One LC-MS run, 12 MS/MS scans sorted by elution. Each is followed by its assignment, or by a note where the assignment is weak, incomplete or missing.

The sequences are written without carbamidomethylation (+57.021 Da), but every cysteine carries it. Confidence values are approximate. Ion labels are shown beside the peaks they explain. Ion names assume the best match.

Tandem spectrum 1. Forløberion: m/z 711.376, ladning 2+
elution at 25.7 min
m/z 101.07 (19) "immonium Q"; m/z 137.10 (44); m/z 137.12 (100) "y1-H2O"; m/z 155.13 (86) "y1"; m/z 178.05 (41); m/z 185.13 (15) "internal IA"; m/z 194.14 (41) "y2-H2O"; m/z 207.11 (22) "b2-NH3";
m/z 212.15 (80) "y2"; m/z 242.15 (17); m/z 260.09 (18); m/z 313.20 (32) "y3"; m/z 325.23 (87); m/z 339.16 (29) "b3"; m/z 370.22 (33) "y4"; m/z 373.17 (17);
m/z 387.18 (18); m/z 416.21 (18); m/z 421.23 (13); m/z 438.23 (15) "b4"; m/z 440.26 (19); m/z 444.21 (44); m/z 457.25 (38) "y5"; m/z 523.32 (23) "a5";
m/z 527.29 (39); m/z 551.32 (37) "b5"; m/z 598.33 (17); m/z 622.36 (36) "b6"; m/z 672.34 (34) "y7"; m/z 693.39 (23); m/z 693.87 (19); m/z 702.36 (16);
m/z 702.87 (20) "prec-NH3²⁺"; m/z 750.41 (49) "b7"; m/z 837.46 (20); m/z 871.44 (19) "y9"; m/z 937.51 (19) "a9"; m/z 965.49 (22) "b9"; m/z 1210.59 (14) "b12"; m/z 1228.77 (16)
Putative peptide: GR(+10)DVIAQSQSGTGK(+8), 99%
Calculated mass: 1420.7389 Da | Share of listed intensity explained: 62% | From protein: Eukaryotic initiation factor 4A-III (EIF4A3, P38919) | Order not fixed by the main ion series: G1-D3, S8-Q9

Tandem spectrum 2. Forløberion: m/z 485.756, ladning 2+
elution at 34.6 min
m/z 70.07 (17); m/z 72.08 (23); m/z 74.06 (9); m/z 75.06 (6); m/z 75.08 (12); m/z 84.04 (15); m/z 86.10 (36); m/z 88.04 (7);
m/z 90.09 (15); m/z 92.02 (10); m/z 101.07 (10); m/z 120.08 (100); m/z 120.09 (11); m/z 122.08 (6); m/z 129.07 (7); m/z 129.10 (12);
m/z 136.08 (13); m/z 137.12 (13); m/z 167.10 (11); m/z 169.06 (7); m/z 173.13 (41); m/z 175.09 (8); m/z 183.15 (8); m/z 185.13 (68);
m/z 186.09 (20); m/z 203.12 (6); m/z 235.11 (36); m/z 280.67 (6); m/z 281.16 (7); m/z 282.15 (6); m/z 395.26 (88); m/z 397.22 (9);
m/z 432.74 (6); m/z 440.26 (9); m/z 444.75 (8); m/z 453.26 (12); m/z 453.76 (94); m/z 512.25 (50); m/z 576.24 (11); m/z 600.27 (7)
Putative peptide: none found

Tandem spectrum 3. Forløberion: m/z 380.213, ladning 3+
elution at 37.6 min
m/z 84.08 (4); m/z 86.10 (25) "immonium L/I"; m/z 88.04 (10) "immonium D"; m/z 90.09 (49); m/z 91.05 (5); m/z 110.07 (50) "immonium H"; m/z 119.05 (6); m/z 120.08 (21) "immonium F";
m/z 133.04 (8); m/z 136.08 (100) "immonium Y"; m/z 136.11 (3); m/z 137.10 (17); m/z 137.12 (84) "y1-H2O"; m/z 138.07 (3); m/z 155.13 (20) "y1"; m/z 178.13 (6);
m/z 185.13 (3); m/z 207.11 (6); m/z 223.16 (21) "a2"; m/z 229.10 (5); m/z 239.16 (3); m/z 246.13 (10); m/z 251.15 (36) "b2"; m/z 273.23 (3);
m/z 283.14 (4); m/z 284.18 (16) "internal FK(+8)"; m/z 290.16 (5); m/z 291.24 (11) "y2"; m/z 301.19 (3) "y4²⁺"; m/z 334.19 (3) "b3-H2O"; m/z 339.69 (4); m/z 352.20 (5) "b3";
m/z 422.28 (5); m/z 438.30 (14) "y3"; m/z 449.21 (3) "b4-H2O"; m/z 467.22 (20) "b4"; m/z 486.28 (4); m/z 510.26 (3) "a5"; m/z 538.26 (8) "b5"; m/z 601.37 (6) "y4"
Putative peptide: HLTDAYFK(+8)K(+8), 99%
Calculated mass: 1137.6153 Da | Share of listed intensity explained: 75% | From protein: Large ribosomal subunit protein eL6 (RPL6, Q02878) | Order not fixed by the main ion series: H1-L2

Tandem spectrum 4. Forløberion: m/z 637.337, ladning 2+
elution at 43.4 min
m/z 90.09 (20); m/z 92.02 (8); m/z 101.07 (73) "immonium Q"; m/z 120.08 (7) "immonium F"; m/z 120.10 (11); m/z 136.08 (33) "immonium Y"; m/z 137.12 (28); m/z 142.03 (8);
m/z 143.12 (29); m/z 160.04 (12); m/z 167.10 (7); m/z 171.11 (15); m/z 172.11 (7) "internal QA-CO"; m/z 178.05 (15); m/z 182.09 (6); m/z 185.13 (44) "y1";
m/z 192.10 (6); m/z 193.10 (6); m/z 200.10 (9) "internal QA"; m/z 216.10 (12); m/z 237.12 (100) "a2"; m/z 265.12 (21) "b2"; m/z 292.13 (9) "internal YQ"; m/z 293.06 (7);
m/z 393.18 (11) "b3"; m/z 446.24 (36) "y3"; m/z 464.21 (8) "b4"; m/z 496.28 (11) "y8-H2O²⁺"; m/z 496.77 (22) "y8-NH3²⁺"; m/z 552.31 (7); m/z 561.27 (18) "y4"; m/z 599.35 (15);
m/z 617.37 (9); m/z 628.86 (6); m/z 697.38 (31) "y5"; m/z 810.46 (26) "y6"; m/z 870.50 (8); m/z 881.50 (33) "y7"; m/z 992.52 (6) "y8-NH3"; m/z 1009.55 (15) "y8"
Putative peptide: TYQAIK(+8)DFNR(+10), 99%
Calculated mass: 1272.6582 Da | Share of listed intensity explained: 69% | From protein: Acetyl-CoA carboxylase 1 (ACACA, Q13085) | Order not fixed by the main ion series: T1-Y2, F8-N9

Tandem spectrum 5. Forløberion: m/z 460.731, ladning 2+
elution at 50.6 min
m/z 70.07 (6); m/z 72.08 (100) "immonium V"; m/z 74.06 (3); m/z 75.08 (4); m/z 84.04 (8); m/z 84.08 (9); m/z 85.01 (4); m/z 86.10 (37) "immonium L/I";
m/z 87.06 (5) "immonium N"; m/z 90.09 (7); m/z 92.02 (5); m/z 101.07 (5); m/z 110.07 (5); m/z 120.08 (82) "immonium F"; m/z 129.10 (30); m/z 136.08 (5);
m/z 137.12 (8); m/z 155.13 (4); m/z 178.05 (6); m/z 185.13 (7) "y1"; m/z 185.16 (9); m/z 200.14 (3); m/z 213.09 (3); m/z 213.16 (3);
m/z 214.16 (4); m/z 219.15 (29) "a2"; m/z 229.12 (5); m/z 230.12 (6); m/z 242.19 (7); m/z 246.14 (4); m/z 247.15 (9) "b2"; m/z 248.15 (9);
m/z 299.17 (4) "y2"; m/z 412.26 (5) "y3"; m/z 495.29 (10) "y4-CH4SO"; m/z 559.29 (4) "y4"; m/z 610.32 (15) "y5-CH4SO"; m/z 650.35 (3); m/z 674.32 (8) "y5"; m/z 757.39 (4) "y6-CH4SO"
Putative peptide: VFDM(ox)LNR(+10), 75%; else anything else, 25%

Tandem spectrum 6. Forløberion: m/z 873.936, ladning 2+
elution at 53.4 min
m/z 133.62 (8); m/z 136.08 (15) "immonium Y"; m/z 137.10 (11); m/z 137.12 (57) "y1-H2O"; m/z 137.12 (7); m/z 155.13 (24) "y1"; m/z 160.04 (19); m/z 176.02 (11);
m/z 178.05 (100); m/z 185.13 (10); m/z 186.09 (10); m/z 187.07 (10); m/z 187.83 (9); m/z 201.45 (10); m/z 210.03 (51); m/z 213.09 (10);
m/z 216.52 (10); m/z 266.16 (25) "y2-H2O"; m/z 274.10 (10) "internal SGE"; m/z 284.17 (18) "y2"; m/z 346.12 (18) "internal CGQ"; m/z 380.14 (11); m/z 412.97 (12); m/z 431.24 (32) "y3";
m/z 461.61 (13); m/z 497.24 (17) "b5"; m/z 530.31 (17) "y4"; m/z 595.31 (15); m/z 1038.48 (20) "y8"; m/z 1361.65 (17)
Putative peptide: K(+8)SSGEIVYCGQVFEK(+8), 90%
Calculated mass: 1745.8629 Da | Share of listed intensity explained: 42% | From protein: Large ribosomal subunit protein eL20 (RPL18A, Q02543) | Order not fixed by the main ion series: K1-E5, I6-V7, Y8-Q11

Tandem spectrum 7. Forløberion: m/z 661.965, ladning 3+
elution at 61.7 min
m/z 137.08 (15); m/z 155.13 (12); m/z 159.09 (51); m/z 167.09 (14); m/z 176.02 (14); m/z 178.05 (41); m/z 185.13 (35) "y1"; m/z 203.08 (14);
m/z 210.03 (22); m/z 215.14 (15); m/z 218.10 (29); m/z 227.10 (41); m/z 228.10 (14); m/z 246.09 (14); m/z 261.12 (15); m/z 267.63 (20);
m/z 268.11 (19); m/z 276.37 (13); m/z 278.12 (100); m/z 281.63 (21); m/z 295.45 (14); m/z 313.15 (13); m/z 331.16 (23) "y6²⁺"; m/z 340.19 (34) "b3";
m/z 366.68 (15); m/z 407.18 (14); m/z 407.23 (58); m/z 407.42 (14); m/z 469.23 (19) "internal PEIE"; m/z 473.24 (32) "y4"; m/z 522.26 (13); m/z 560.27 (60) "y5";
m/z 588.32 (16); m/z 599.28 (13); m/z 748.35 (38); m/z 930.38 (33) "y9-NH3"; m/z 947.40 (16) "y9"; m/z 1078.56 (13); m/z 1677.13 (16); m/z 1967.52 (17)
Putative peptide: LPEIEEYYDGNTSSNSR(+10), 90%
Calculated mass: 1982.8733 Da | Share of listed intensity explained: 26% | From protein: ATP-dependent RNA helicase DDX50 (DDX50, Q9BQ39) | Order not fixed by the main ion series: L1-E3, I4-Y8, D9-N11, S14-S16

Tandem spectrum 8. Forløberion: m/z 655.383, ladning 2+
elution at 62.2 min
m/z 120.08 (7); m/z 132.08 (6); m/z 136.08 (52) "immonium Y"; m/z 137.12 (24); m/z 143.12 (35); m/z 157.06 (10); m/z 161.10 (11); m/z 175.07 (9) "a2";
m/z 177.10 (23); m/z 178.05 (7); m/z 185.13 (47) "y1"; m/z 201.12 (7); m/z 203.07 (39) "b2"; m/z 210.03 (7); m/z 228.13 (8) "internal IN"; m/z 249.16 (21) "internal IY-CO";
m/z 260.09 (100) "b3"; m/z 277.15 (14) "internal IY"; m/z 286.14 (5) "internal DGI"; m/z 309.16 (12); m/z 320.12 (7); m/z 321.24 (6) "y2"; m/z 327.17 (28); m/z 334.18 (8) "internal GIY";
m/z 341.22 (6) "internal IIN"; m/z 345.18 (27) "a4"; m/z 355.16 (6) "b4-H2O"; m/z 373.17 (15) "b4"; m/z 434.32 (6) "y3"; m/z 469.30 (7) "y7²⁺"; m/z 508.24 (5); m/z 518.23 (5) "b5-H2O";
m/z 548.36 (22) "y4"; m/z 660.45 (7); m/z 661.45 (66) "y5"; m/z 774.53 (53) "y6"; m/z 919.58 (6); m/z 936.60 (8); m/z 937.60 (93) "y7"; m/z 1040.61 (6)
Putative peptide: SDGIYIINLK(+8)R(+10), 99%
Calculated mass: 1308.7521 Da | Share of listed intensity explained: 74% | Order not fixed by the main ion series: S1-D2

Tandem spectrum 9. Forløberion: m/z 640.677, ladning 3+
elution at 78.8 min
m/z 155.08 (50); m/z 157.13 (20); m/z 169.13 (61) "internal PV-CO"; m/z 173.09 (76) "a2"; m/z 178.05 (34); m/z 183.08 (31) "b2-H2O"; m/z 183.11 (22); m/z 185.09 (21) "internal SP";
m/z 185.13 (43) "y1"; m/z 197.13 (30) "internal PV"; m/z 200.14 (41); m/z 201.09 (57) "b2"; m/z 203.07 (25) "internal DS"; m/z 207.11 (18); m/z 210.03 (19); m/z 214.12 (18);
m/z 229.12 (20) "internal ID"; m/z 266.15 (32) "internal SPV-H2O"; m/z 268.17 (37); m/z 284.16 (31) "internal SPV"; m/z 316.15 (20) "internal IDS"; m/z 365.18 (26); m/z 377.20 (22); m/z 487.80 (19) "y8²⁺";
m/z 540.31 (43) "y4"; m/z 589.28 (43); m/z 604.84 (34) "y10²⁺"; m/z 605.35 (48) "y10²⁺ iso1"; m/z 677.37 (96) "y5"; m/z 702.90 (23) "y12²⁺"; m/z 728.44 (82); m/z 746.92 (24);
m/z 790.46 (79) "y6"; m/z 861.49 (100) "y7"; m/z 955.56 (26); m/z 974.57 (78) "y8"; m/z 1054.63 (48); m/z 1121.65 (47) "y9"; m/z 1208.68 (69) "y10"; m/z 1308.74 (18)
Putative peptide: EAIDSPVSFLALHNQIR(+10), 99%
Calculated mass: 1919.0140 Da | Share of listed intensity explained: 66% | From protein: Regulator of nonsense transcripts 1 (UPF1, Q92900) | Order not fixed by the main ion series: E1-A2, I3-S5, P6-V7, N14-I16

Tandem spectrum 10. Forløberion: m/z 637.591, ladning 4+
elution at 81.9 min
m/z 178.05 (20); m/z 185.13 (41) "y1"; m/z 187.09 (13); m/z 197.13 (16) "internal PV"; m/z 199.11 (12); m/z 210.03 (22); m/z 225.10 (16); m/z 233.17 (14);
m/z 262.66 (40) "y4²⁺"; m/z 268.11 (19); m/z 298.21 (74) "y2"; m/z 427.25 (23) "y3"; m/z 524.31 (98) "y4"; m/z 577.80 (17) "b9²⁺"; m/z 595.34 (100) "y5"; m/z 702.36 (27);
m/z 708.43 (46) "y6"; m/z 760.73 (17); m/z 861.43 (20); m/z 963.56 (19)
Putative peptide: K(+8)IETFLNHYPVESSWIAPELR(+10), 90%
Calculated mass: 2546.3288 Da | Share of listed intensity explained: 70% | From protein: ATP-dependent RNA helicase DHX30 (DHX30, Q7L2E3) | Order not fixed by the main ion series: K1-Y9, P10-W15

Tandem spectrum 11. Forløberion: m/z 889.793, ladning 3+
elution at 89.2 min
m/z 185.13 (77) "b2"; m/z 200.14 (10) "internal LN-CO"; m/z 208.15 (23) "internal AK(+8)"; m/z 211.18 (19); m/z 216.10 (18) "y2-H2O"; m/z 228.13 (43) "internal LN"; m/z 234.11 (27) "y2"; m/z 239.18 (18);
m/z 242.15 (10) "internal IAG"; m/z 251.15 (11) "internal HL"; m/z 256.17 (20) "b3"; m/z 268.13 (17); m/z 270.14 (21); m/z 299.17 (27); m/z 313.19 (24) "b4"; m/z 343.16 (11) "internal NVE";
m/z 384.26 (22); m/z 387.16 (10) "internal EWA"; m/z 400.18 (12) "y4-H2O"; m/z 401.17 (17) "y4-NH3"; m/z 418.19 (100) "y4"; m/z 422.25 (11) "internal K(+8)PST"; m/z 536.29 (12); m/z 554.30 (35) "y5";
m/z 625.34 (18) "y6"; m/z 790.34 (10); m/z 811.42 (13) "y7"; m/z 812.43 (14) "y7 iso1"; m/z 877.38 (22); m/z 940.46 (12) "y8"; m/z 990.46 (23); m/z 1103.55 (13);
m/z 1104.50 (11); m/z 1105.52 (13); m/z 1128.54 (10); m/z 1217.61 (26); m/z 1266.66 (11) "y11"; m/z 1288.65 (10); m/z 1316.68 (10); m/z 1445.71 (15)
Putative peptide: AIAGVSGFGYDHLILNVEWAK(+8)PSTN, 90%
Calculated mass: 2666.3584 Da | Share of listed intensity explained: 64% | From protein: Eukaryotic translation initiation factor 3 subunit G (EIF3G, O75821) | Order not fixed by the main ion series: A1-I2, V5-I14, L15-V17, P22-S23, T24-N25

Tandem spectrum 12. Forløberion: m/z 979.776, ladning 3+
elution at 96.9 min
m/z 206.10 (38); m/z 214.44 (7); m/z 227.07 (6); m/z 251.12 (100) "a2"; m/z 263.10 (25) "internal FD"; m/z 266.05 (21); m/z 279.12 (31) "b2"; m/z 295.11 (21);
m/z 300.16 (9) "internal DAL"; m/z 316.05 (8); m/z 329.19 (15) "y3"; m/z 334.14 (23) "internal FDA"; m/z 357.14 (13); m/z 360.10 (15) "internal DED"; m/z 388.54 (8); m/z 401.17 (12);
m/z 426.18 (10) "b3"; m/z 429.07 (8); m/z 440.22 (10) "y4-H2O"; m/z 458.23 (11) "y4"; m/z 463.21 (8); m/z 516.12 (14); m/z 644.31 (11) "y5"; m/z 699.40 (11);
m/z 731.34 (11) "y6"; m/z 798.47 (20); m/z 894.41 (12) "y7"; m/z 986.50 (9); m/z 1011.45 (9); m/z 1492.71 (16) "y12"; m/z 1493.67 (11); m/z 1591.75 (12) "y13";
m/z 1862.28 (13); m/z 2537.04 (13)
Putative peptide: MFFDALYDEDVVK(+8)EDAFYSWESSK(+8), 90%
Calculated mass: 2936.3073 Da | Share of listed intensity explained: 55% | From protein: Eukaryotic translation initiation factor 4 gamma 1 (EIF4G1, Q04637) | Order not fixed by the main ion series: M1-F2, D4-V11, K13-F17, S22-K24

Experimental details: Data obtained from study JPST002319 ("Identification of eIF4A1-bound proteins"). In terms of species, the sample is from Homo sapiens. SILAC labelling (light naive, heavy SBP-eIF4A1); streptavidin pulldown from lysates; pulldowns pooled; LC-MS/MS on Q Exactive. Sample conditions: strain: HEK293; material: cells; extract: streptavidin pulldown; silac mix: light naive cells vs heavy SBP-tagged eIF4A1-expressing cells. Proteins were subjected to digestion with trypsin. Instrument | Q Exactive.